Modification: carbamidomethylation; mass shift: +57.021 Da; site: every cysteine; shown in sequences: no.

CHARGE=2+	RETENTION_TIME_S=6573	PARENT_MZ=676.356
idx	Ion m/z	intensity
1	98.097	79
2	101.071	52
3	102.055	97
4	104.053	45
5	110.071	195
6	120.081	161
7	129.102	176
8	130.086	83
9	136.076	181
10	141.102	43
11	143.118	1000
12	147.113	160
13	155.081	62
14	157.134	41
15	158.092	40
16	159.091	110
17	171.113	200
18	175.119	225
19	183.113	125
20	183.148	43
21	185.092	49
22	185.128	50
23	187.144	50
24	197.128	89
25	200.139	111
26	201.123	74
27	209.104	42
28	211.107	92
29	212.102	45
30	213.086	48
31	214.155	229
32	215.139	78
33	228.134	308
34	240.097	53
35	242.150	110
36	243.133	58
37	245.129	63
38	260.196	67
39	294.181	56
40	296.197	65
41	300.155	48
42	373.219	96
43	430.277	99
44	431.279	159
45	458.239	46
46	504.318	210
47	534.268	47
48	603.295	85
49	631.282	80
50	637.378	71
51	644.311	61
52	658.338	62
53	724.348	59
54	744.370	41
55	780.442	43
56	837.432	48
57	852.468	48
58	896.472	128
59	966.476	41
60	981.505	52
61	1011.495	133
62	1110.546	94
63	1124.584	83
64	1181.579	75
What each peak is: 129.10 is y1-H2O, 130.09 is y1-NH3, 136.08 is Imm-Y, 147.11 is y1, 200.14 is a2, 211.11 is b2-NH3, 228.13 is b2, 260.20 is y2, 896.47 is y8, 1011.50 is y9, 1124.58 is y10
Proposed sequence: LNLDGSN(+0.98)YTLLK (confidence 0.75)
Neutral mass: 1350.697 Da

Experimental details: The specimen is from Mus musculus. The sample: genotype: wild type. Digest: trypsin. MS2 spectra: HCD, acquired on Q Exactive Plus.